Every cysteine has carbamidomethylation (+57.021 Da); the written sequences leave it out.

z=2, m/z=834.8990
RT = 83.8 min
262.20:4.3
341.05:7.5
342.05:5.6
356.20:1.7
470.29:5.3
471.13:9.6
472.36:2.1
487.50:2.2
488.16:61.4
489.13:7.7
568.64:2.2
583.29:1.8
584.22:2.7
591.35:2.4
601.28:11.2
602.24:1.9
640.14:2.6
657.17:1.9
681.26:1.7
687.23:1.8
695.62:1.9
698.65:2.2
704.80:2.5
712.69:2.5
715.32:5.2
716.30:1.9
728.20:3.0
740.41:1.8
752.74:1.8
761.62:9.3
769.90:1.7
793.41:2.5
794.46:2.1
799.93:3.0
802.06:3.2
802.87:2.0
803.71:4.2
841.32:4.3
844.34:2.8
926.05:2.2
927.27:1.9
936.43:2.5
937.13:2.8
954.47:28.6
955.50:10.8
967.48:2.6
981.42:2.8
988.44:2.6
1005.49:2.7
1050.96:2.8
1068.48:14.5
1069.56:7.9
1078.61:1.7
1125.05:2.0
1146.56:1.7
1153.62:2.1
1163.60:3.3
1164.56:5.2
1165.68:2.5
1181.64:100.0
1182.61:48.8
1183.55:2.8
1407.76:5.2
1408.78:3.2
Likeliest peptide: LTTCDHIINLPENE, probability 99%
Mods: only the fixed ones
Calculated mass: 1667.7825 Da
Mass error: +0.6 ppm
Organism: Schizosaccharomyces pombe
Residues whose order the peaks leave open: L1-I7, P11-E12
Explained peaks:
mz,ion
1181.64,b10
488.16,y4
1182.61,b10 isotope
954.47,b8
1068.48,b9
601.28,y5
955.50,b8 isotope
471.13,y4-NH3
761.62,b13^2+
1069.56,b9 isotope
489.13,y4 isotope
470.29,y4-H2O
715.32,y6
1164.56,b10-NH3
1407.76,b12
262.20,y2
841.32,b7
1163.60,b10-H2O
1408.78,b12 isotope
584.22,y5-NH3
936.43,b8-H2O
1165.68,b10-NH3 isotope
1153.62,a10
716.30,y6 isotope
602.24,y5 isotope
583.29,y5-H2O

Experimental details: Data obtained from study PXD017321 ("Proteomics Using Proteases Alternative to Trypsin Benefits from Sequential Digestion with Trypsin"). Derived from Schizosaccharomyces pombe OY26. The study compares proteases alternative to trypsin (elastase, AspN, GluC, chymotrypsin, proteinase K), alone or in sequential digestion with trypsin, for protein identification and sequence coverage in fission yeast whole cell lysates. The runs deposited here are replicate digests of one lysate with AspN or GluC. The sample: strain: oy26; material: whole cell lysate; extract: in-gel digest with GluC. The digestion used Glu-C. Fragmentation: CID; instrument: LTQ Orbitrap Elite. MS2 resolution: low (0.5 m/z tolerance).